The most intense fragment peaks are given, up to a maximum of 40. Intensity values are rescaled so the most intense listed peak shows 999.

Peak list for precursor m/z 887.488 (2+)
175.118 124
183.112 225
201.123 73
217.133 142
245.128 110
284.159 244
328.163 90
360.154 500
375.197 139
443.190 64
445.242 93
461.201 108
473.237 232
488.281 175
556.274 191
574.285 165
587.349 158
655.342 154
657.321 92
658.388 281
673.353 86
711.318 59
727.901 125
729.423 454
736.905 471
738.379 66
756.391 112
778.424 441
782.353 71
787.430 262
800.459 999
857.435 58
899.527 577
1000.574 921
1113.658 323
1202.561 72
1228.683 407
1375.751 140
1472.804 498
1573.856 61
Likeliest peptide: VTTPFDLTVAAAVLAER
Posterior probability: 99%
Could also be: n/a
PTMs: none; Molecular formula: C80H132N20O25; Monoisotopic mass: 1772.9672 Da; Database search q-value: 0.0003; Precursor neutral mass: 1772.961 Da
Fragment ions:
y1 175.118
y3 375.197
y4 488.281
y5 587.349
y6 658.388
y7 729.423
y8 800.459
y9 899.527
y10 1000.574
y11 1113.658
y12 1228.683
y13 1375.751
y14 1472.804
y14 2+ 736.905
y15 1573.856
y15 2+ 787.430
b2 201.123
y14-H2O 2+ 727.901
y15-H2O 2+ 778.424
b2-H2O 183.112
b3-H2O 284.159
b7-H2O 756.391
b8-H2O 857.435
internal-PF-CO 217.133
internal-PF 245.128
internal-PFD 360.154
internal-TPFD 461.201
internal-PFDL 473.237
internal-PFDLT 574.285
internal-PFDLTV 673.353

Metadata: Recorded for this sample: organism: Synechococcus; treatment: cyanophage infection. Peptides were generated by digestion with trypsin. Peptides were fragmented with HCD and the spectra were recorded on Q Exactive.